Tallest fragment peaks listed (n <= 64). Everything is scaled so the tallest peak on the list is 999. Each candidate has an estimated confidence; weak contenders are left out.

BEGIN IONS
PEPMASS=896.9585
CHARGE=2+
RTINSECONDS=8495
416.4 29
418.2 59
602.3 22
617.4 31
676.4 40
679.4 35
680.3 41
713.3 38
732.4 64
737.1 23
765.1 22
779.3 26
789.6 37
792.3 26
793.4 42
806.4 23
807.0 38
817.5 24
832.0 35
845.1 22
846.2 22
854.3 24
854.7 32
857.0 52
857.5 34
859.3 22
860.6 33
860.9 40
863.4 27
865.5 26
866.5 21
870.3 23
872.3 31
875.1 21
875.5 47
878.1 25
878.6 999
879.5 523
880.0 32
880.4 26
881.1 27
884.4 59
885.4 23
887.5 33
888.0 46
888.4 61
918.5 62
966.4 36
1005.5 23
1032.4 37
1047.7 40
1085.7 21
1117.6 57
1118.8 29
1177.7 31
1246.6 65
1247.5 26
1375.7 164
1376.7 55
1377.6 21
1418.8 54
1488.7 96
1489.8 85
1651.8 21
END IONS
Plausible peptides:
1. [iTRAQ8plex]-IEELEEEIEAER, about even
2. [iTRAQ8plex]-IEELEEELEAER, about even
Ions assigned for the first candidate:
| m/z | ion |
|---|---|
| 1375.7 | y_11 |
| 1489.8 | b_10 |
| 1246.6 | y_10 |
| 918.5 | b_5 |
| 418.2 | b_1 |
| 1117.6 | y_9 |
| 1376.7 | y_11 isotope |
| 1418.8 | b_9 |
| 875.5 | y_7 |
| 888.0 | prec-H2O++ |
| 676.4 | b_3 |
| 1047.7 | b_6 |
| 789.6 | b_4 |
| 857.5 | y_7-H2O |
| 617.4 | y_5 |
| 1118.8 | y_9 isotope |
| 1247.5 | y_10 isotope |

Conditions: Sample: Rattus norvegicus. Conditions of this sample: strain: Sprague Dawley; material: primary neonatal cardiomyocytes; treatment: anti-Flag immunoprecipitation; medium: DMEM/F12 with 10% fetal bovine serum; mixed conditions: 3 Flag-MEF2A transfected and 3 non-transfected control IPs. Digestion protease: trypsin. Data were collected with CID fragmentation on Orbitrap Fusion. Fragment masses are of low resolution, good to about 0.5 m/z.